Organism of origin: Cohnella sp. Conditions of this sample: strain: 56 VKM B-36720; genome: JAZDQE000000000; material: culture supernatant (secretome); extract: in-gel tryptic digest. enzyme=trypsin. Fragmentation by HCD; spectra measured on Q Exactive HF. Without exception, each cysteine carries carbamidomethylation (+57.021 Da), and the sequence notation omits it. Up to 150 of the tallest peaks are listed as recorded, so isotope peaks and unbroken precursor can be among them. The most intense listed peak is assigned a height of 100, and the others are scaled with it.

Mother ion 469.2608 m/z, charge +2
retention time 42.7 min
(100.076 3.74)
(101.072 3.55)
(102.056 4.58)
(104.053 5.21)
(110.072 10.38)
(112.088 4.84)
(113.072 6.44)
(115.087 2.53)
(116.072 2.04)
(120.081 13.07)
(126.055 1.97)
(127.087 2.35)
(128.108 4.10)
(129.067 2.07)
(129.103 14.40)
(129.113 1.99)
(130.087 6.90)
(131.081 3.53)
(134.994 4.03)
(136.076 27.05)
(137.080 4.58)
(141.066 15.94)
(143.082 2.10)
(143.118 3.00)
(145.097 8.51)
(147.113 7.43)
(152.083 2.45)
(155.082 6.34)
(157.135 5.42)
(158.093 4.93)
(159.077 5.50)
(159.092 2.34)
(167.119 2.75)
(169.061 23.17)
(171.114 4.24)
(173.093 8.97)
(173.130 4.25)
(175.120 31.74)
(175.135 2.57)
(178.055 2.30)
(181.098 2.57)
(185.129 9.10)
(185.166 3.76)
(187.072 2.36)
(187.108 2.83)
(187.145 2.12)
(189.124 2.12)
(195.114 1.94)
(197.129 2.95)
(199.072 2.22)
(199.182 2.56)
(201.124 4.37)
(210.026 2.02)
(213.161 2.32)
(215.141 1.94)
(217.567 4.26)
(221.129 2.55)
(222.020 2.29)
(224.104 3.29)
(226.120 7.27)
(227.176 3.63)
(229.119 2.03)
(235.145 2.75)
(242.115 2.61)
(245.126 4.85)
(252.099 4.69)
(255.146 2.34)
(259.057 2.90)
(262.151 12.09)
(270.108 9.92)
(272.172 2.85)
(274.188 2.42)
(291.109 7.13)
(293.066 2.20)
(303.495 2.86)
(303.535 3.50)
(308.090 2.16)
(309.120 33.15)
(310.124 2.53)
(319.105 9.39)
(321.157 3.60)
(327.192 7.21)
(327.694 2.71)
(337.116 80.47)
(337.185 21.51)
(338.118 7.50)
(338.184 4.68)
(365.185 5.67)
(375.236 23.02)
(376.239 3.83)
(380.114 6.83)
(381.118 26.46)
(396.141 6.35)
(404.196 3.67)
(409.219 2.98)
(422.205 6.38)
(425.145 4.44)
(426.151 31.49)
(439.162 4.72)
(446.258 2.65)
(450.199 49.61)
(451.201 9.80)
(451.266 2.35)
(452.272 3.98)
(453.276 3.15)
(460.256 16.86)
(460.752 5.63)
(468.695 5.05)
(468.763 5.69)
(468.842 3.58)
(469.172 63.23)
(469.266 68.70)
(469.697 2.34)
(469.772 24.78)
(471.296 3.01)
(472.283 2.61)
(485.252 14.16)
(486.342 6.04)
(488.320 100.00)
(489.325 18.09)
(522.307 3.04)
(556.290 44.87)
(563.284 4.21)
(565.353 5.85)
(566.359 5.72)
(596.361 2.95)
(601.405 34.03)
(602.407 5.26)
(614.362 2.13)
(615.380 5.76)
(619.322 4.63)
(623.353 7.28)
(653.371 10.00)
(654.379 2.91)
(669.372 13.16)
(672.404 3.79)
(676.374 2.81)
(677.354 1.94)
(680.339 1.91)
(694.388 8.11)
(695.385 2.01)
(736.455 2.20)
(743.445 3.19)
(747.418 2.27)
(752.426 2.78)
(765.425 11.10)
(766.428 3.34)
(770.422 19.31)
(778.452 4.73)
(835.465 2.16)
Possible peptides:
1) ATAATLFSR	90%
PTMs: none
Molecular formula: C41H68N12O13
Calculated monoisotopic mass: 936.5029 Da
Mass error: +4.4 ppm
Backbone bonds with an ion: 7 of 8
Protein: S-layer homology domain-containing protein (KB449_11300, A0ABT6TFD7)
Observed mass: 936.507 Da
Order taken from the database: A1-T2
Fragment matches: y1+ 175.120, y2+ 262.151, y3+ 409.219, y4+ 522.307, y5+ 623.353, y6+ 694.388, y7+ 765.425, b2+ 173.093, b7+ 676.374, y1-NH3+ 158.093, y2-NH3+ 245.126, y6-NH3+ 677.354, y7-H2O+ 747.418, b2-H2O+ 155.082, b3-H2O+ 226.120, a2+ 145.097, precursor-H2O++ 460.256, imm(R-NH3) 112.088, imm(F) 120.081, imm(R) 129.113, y6+ M+1 695.385, y7+ M+1 766.428